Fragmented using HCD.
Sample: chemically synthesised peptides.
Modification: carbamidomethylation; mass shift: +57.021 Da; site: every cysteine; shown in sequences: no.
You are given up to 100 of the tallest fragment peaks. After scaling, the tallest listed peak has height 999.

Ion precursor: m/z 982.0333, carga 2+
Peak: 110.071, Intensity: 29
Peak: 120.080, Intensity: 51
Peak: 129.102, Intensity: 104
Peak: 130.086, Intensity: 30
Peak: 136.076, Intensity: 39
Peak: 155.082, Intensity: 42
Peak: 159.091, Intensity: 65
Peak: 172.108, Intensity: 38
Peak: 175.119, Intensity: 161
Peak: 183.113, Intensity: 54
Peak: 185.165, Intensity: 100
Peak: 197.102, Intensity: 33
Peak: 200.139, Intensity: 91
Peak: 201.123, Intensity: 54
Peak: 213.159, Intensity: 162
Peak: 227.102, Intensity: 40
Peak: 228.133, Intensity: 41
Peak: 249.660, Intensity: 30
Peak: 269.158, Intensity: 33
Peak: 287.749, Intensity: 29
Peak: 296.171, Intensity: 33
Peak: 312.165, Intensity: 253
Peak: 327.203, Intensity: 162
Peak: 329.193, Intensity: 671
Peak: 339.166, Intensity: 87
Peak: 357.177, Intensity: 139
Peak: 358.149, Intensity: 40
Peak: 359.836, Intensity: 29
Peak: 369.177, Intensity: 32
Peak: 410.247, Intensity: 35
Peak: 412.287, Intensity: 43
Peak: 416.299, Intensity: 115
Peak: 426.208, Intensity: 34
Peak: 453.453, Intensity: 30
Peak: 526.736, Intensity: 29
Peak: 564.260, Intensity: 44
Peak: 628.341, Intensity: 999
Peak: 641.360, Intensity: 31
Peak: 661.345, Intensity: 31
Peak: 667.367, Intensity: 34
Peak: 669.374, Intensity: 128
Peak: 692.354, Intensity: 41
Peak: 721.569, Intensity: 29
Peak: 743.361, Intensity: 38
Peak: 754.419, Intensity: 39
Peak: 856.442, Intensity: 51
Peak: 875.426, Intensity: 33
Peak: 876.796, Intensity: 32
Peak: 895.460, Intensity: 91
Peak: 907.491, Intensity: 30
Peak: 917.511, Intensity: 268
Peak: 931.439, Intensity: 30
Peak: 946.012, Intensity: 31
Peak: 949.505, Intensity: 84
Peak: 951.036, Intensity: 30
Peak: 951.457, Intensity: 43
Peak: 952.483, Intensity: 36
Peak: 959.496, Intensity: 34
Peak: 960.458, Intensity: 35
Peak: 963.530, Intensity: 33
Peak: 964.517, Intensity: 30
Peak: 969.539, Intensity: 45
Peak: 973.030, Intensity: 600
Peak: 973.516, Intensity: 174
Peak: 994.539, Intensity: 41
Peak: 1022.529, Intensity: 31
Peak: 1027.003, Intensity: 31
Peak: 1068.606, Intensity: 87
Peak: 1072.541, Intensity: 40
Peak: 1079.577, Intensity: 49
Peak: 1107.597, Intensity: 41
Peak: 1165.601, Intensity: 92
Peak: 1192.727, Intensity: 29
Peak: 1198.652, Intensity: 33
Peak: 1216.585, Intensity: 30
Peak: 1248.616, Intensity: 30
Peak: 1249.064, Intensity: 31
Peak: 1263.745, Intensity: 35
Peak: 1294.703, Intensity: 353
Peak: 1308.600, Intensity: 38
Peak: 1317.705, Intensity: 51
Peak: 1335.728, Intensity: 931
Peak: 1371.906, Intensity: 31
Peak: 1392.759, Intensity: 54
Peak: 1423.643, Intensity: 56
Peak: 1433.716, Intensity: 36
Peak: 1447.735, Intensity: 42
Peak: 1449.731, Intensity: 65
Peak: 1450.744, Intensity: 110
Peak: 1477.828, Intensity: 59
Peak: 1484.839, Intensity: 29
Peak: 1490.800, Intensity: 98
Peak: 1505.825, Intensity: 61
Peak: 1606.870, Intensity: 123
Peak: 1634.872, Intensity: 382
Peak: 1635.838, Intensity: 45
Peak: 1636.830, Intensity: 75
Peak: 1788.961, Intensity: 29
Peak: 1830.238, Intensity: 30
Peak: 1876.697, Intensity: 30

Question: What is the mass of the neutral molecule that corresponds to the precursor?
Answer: By the relation M = (m/z − 1.00728) × 2, M is 1962.052 Da.

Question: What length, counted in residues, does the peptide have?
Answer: Number of residues: 18.

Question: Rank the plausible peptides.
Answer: EVQVGRPEVLLDGLEPGR
Certainty: very strong

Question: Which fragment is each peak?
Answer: int PG 155.08, y1 175.12, int VL-CO 185.17, int VQ-CO 200.14, a2 201.12, int VL 213.16, int PE 227.10, int VQ 228.13, y3-NH3 312.17, int VQV 327.20, y3 329.19, b3-H2O 339.17, b3 357.18, y6 628.34, int PEVLLD 667.37, b6 669.37, y7 743.36, y14²⁺ 754.42, y8 856.44, b8 895.46, y17²⁺ 917.51, y9 969.54, p-H2O²⁺ 973.03, p-NH3²⁺ 973.52, b9 994.54, y10 1068.61, b10 1107.60, y12 1294.70, b12-H2O 1317.71, b12 1335.73, b13 1392.76, a14 1477.83, y14-NH3 1490.80, b14 1505.83, y15 1606.87, b15 1634.87, b17 1788.96

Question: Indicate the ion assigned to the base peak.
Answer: The ion y6 accounts for m/z 628.341: the last 6 residues (GLEPGR), charge 1+.

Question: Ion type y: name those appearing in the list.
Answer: y1, y3, y6, y7, y8, y9, y10, y12, y14, y15 and y17.